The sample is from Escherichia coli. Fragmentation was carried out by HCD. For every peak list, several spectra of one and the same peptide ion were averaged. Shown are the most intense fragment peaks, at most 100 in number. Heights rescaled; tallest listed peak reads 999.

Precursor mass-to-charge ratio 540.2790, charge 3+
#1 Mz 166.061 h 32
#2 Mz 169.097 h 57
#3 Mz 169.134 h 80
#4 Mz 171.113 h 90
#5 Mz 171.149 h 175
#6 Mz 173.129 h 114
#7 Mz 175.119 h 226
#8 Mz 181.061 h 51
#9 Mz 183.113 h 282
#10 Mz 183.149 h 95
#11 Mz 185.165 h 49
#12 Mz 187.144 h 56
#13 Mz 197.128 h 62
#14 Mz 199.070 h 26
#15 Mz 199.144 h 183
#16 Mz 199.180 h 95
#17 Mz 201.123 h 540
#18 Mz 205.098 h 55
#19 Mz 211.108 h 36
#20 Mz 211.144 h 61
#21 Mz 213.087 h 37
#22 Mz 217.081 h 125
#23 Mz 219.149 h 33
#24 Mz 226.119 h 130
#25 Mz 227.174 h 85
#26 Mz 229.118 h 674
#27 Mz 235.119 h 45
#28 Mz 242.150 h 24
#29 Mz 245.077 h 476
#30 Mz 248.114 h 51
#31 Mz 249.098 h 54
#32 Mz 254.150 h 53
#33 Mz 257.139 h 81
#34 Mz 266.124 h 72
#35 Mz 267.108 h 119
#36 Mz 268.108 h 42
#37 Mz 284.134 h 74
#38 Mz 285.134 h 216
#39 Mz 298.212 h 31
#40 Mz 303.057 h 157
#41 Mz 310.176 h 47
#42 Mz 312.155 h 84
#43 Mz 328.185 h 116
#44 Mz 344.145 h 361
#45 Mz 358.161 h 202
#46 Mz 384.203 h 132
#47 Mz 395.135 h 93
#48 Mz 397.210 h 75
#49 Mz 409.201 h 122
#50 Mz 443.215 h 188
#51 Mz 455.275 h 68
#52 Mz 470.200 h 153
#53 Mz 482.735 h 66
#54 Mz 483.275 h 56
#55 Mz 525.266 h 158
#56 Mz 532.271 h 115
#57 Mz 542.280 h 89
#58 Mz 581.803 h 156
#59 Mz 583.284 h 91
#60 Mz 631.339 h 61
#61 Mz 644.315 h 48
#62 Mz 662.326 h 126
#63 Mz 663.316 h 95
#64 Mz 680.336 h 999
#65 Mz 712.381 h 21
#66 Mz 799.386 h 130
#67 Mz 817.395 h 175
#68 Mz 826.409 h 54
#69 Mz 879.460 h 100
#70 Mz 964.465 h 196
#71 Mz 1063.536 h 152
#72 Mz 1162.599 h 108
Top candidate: IDEVVVFHPLGEQH 99%
Mods: none
Chemical formula: C74H111N19O22
Calculated mass: 1617.8151 Da
Matched intensity: 75%
Order not shown by the fragments: I1-D2, G11-E12, Q13-H14
Assigned peaks:
284.134  y(2)
470.200  y(4)
583.284  y(5)
680.336  y(6)
817.395  y(7)
409.201  y(7)++
964.465  y(8)
482.735  y(8)++
1063.536  y(9)
532.271  y(9)++
1162.599  y(10)
581.803  y(10)++
631.339  y(11)++
229.118  b(2)
358.161  b(3)
266.124  y(2)-H2O
267.108  y(2)-NH3
662.326  y(6)-H2O
663.316  y(6)-NH3
799.386  y(7)-H2O
211.108  b(2)-H2O
201.123  a(2)
171.113  LG internal
171.149  VV-CO internal
183.149  PL-CO internal
199.144  VV internal
211.144  PL internal
217.081  DE-CO internal
235.119  HP internal
245.077  DE internal
257.139  FH-CO internal
285.134  FH internal
298.212  VVV internal
310.176  EVV-H2O internal
328.185  EVV internal
344.145  DEV internal
384.203  VFH internal
397.210  PLGE internal
443.215  DEVV internal
483.275  VVFH internal
525.266  PLGEQ internal
268.108  y(2)-NH3 isotope